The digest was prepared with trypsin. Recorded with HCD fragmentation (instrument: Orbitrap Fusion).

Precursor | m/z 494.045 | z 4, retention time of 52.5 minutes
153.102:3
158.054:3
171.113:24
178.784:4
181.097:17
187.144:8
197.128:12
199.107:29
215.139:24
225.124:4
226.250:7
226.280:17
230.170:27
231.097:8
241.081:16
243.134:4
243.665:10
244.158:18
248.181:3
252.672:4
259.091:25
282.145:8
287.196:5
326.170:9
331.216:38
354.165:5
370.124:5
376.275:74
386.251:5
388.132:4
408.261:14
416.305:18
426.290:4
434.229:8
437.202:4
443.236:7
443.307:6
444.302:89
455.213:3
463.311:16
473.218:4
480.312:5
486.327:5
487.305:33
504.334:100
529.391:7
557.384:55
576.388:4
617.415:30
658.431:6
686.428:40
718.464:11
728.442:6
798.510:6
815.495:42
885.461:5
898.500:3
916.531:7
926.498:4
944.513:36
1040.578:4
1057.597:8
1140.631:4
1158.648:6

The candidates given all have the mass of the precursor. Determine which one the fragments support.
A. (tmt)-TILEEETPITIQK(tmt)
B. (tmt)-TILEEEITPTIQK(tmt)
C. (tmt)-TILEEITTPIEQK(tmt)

Select B ((tmt)-TILEEEITPTIQK(tmt)). The matched b and y ions number 10 for A, 13 for B and 7 for C.

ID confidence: 0.99
Marked peaks: {"internal TP-CO": 171.113, "internal TP-H2O": 181.097, "internal IT-CO": 187.144, "internal IT-H2O": 197.128, "internal TP": 199.107, "internal IT": 215.139, "internal LE-H2O": 225.124, "cleaved tag": 230.170, "internal EE-CO": 231.097, "internal EE-H2O": 241.081, "internal LE": 243.134, "y2-NH3 2+": 244.158, "y2 2+": 252.672, "internal EE": 259.091, "b1": 331.216, "internal EEE-H2O": 370.124, "y1": 376.275, "internal EEE": 388.132, "y5 2+": 408.261, "a2": 416.305, "b2-H2O": 426.290, "b2": 444.302, "y2-H2O": 486.327, "y2-NH3": 487.305, "y2": 504.334, "a3": 529.391, "b3": 557.384, "y3": 617.415, "a4": 658.431, "b4": 686.428, "y4": 718.464, "b6-H2O": 926.498, "b6": 944.513, "b7": 1057.597, "b8-H2O": 1140.631, "b8": 1158.648}